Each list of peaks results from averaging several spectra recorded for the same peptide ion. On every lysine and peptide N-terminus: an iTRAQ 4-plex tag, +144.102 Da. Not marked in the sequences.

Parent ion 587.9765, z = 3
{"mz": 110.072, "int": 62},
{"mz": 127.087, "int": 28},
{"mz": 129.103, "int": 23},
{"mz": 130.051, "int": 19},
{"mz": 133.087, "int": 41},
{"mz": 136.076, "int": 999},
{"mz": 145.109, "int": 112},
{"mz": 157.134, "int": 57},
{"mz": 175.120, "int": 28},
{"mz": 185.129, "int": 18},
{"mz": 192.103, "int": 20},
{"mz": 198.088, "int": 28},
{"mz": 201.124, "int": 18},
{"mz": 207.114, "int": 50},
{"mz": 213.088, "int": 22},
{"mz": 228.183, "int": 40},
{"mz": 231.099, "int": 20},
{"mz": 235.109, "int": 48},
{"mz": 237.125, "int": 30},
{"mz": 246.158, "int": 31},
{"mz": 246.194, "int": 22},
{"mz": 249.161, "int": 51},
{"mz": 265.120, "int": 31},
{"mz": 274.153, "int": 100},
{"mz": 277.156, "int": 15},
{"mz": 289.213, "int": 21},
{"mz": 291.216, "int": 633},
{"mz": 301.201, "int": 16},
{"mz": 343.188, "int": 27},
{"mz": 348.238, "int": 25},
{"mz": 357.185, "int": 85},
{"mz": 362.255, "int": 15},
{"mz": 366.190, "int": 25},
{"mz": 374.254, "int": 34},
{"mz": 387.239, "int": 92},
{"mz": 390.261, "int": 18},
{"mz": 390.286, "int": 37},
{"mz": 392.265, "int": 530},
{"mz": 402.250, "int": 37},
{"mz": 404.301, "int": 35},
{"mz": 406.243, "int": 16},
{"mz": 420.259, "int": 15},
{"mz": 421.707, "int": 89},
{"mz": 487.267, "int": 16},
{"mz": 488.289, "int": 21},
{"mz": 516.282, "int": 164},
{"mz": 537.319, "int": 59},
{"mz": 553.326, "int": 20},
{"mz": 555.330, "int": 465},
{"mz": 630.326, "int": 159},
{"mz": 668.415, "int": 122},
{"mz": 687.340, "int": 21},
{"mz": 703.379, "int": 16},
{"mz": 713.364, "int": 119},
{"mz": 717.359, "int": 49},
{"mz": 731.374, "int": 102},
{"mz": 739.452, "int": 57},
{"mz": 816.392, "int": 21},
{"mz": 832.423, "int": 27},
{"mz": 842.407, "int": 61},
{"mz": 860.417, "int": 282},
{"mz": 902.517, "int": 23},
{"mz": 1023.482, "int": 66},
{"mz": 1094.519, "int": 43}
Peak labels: 291.216 y1 +K; 392.265 y2 +T; 555.330 y3 +Y; 668.415 y4 +I; 739.452 y5 +A; 902.517 y6 +Y; 274.153 b1 +E; 387.239 b2 +L; 516.282 b3 +E; 630.326 b4 +N; 731.374 b5 +T; 860.417 b6 +E; 1023.482 b7 +Y; 1094.519 b8 +A; 374.254 y2-H2O; 537.319 y3-H2O; 713.364 b5-H2O; 842.407 b6-H2O; 246.158 a1; 488.289 a3; 703.379 a5; 832.423 a6; 157.134 internal-AI-CO; 185.129 internal-AI; 207.114 internal-YA-CO; 213.088 internal-TE-H2O; 231.099 internal-TE; 235.109 internal-YA; 237.125 internal-YT-CO; 249.161 internal-IY-CO; 265.120 internal-YT; 277.156 internal-IY; 357.185 internal-LEN; 136.076 imm Y; 145.109 cleaved tag
Leading candidate: ELENTEYAIYTK
How sure: very high, 99%
Mods: only the fixed ones
Formula: C74[13C]6H124N16[15N]2O26
Matched intensity: 85%
Bond coverage: 11 of 11
Residues whose order the peaks leave open: none

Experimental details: Taxonomy: Plasmodium falciparum. The data were collected using HCD fragmentation.